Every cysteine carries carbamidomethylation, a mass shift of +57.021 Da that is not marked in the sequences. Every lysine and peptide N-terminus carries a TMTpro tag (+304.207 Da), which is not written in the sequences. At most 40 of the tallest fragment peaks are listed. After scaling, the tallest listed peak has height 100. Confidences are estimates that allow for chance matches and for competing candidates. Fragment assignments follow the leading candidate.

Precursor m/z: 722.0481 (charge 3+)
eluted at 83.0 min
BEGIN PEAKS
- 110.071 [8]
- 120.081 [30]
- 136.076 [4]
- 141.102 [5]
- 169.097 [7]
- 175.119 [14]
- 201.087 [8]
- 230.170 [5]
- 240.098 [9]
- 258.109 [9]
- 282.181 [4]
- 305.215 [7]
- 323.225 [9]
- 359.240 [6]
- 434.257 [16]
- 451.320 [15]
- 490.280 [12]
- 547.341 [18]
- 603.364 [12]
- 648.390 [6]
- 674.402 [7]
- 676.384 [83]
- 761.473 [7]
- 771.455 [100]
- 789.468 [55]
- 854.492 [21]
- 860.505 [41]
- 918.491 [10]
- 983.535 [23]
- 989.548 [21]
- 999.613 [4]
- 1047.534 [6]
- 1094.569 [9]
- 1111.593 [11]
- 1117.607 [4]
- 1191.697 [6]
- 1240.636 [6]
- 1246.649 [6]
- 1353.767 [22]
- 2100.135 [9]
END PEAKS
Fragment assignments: 175.119 (y1 +R), 359.240 (y3 +AL), 490.280 (y4 +M), 603.364 (y5 +L), 674.402 (y6 +A), 771.455 (y7 +P), 918.491 (y8 +M(ox)), 1047.534 (y9 +E), 434.257 (b1 +E), 547.341 (b2 +I), 676.384 (b3 +E), 789.468 (b4 +I), 860.505 (b5 +A), 989.548 (b6 +E), 1117.607 (b7 +Q), 1246.649 (b8 +E), 854.492 (y8-64), 983.535 (y9-64), 1111.593 (y10-64), 1240.636 (y11-64), 648.390 (a3), 761.473 (a4), 141.102 (internal PA-28), 169.097 (internal PA), 201.087 (internal AE), 240.098 (internal EQ-18), 258.109 (internal EQ), 282.181 (internal PAL), 305.215 (whole tag)
Assignment: EIEIAEQEM(ox)PALMALR
Probability correct: 99%
Calculated monoisotopic mass: 2163.1240 Da | Mass error: -0.7 ppm | Share of listed intensity explained: 82% | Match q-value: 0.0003 | Source protein: Adenosylhomocysteinase-like 2 (Ahcyl2, A0A8I6ABA9) | Protein's organism: Rattus norvegicus | Observed mass: 2163.122 Da

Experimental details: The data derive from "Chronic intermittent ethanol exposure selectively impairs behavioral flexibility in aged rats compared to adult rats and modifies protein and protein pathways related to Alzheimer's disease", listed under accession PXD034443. Species sampled: Rattus norvegicus. Conditions of this sample: material: hippocampus; time: aged (70 weeks old at start); tmt mix: ethanol gavage and water gavage rats; fraction: 15. Proteolytic enzyme: trypsin. The mass spectrometer was Q Exactive HF.